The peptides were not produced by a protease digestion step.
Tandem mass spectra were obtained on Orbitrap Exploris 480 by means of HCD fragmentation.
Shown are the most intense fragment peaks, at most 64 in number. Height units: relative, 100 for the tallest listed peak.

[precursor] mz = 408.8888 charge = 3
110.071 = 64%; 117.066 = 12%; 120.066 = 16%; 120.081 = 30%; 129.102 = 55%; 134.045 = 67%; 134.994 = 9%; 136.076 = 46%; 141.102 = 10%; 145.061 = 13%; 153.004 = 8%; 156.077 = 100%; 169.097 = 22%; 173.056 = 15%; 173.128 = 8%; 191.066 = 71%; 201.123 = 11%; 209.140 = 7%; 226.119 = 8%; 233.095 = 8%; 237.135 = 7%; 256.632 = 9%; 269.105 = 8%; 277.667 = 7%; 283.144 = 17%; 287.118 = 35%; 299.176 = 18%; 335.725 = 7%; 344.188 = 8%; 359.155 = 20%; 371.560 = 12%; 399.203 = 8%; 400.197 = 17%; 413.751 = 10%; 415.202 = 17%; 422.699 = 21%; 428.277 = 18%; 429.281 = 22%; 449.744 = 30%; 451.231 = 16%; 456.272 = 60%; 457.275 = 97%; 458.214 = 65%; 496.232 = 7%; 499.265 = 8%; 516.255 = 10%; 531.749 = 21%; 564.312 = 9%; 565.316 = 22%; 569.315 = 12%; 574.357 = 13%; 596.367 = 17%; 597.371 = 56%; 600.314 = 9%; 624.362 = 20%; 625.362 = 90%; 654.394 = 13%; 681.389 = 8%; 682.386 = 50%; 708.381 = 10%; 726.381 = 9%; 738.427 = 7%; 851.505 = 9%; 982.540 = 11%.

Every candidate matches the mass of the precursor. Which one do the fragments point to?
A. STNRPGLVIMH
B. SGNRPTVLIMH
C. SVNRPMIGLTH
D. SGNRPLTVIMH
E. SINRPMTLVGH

Option D: SGNRPLTVIMH. b and y ions matched: 6 for A, 7 for B, 2 for C, 10 for D and 3 for E.

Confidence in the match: almost certain
Labelled peaks:
y1 156.077
imm H 110.071
y2 287.118
y3 400.197
b4 415.202
b2 145.061
a2 117.066
y10++ 569.315
b7-H2O 708.381
b5++ 256.632
y5 600.314
b7 726.381
y2-H2O 269.105
y4 499.265